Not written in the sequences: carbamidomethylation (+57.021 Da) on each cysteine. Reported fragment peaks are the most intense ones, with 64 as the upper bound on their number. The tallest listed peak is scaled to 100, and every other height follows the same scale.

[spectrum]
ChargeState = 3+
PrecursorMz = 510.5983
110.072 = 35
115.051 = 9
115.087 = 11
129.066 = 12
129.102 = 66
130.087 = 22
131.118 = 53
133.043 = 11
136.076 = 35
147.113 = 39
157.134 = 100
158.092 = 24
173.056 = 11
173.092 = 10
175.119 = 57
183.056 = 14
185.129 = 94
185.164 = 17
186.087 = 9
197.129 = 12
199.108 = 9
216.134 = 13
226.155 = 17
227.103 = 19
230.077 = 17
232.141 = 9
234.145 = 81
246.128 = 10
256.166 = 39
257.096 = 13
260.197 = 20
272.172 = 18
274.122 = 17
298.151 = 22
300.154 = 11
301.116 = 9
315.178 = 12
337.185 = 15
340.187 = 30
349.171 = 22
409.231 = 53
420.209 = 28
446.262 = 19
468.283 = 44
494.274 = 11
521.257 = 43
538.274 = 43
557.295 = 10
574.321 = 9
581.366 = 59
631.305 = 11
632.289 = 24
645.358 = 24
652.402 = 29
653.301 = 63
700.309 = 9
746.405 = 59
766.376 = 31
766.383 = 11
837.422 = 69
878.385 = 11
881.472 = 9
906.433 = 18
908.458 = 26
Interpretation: KPELLAGGDQTADSK (prob. 99%)
Mods: none | Elemental formula: C64H108N18O25 | Mass error: -0.2 ppm | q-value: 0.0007 | Order not shown by the fragments: K1-P2, E3-L4, G7-D9
Peak labels: y1 147.113; y2 234.145; y3 349.171; y4 420.209; y5 521.257; y9 878.385; b2 226.155; b4 468.283; b5 581.366; b6 652.402; b9 881.472; y1-H2O 129.102; y1-NH3 130.087; y2-H2O 216.134; y6-H2O 631.305; y6-NH3 632.289; b3-H2O 337.185; internal-AGG 186.087; internal-GGD 230.077; internal-GDQ 301.116; internal-PEL 340.187

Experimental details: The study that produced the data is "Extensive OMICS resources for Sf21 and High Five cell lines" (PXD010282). The study's record names Spodoptera frugiperda and Trichoplusia ni. Sample details: strain: Sf21; material: cells; extract: tryptic peptides, high pH reversed-phase prefractionated; method: MaxQuant Andromeda peak list, HCD FTMS. Proteins were cut into peptides with trypsin. Fragments with a clear isotope pattern were recalculated as singly charged ions.